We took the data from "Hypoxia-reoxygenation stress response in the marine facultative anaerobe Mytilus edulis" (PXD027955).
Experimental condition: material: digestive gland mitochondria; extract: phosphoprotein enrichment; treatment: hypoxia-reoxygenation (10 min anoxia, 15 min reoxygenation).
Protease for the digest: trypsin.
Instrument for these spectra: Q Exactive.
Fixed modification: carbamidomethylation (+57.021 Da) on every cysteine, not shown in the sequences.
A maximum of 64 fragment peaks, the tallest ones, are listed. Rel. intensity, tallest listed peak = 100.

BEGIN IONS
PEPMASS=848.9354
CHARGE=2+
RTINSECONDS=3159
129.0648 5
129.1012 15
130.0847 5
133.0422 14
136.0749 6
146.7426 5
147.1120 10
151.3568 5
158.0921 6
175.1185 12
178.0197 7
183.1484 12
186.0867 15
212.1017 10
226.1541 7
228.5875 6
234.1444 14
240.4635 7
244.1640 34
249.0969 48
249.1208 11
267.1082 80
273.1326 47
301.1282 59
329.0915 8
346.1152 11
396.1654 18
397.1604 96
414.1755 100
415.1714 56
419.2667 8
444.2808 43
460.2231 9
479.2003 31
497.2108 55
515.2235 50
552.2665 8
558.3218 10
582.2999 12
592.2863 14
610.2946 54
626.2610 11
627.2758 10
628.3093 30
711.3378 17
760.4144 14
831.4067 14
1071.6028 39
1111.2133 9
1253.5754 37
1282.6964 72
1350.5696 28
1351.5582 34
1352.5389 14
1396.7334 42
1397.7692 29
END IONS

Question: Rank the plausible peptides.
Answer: HYNPNPTLTTNPISK - high

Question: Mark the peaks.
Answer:
| m/z | ion |
|---|---|
| 147.1120 | y1 |
| 234.1444 | y2 |
| 444.2808 | y4 |
| 558.3218 | y5 |
| 760.4144 | y7 |
| 1071.6028 | y10 |
| 1282.6964 | y12 |
| 1396.7334 | y13 |
| 301.1282 | b2 |
| 415.1714 | b3 |
| 626.2610 | b5 |
| 1253.5754 | b11 |
| 129.1012 | y1-H2O |
| 130.0847 | y1-NH3 |
| 397.1604 | b3-H2O |
| 460.2231 | b8-H2O^2+ |
| 273.1326 | a2 |
| 212.1017 | NP internal |
| 136.0749 | imm. Y |

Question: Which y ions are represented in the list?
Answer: y1, y2, y4, y5, y7, y10, y12 and y13.